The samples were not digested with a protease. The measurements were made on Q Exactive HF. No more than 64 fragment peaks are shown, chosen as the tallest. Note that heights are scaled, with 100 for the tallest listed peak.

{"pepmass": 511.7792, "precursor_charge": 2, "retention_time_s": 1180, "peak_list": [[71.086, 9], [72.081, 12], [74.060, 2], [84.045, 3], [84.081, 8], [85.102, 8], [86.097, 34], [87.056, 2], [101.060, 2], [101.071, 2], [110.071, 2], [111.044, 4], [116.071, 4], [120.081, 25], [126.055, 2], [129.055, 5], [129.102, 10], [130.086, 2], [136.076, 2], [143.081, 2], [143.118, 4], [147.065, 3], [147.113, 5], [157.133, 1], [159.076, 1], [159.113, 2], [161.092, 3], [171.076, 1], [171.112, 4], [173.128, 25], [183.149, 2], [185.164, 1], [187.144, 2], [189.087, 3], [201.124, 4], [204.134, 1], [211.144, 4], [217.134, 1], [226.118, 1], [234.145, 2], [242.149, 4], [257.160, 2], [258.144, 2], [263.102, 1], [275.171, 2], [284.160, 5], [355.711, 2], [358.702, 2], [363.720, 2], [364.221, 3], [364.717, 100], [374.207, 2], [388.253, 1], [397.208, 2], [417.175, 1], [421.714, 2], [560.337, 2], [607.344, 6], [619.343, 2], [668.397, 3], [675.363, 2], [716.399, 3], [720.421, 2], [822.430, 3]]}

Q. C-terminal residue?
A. K (lysine).

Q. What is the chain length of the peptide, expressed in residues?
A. It has 9 residues.

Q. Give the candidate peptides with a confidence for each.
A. SLFDATLQK, 0.99

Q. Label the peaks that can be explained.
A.
ion	m/z
immonium L/I	86.097
a2	173.128
immonium F	120.081
y1-H2O	129.102
immonium K-NH3	84.081
y1	147.113
b2	201.124
y7	822.430
immonium Q-NH3	84.045
y2-NH3	258.144
y2	275.171
y6	675.363
immonium Q	101.071
y1-NH3	130.086
y5	560.337
y2-H2O	257.160
immonium T	74.060
y3	388.253

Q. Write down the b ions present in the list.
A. b2.